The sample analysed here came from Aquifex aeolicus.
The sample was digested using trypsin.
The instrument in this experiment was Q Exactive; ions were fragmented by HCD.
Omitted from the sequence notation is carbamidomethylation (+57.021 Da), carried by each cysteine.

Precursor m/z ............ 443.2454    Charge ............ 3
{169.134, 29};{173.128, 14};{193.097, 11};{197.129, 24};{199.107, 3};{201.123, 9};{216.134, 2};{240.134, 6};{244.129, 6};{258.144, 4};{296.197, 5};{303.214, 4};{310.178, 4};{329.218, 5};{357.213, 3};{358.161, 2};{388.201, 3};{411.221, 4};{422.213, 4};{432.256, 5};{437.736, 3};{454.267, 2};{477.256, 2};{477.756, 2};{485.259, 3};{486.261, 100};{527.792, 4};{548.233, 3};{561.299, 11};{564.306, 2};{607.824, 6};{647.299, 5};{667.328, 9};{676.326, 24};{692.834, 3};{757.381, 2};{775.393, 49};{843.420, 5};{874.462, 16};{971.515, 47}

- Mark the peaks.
  303.214 y2
432.256 y3
561.299 y4
676.326 y5
775.393 y6
388.201 y6++
874.462 y7
437.736 y7++
971.515 y8
486.261 y8++
564.306 y10++
607.824 y11++
201.123 b2
258.144 b3
357.213 b4
454.267 b5
757.381 y6-H2O
477.256 y8-H2O++
240.134 b3-H2O
173.128 a2
329.218 a4
169.134 int(VP-CO)
197.129 int(VP)
244.129 int(SGV)
296.197 int(VPV)
411.221 int(PVVD)

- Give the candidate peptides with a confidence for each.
  ISGVPVVDEERK - 0.99

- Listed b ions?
  b2, b3, b4 and b5.

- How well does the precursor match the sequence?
  The m/z should be 443.2454 in theory, so the error is 0.0 ppm.

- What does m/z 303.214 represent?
  The peak at m/z 303.214 is assigned to y2, which represents the last 2 residues (RK), charge 1+.

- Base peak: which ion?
  m/z 486.261 = y8++; the last 8 residues (PVVDEERK), charge 2+.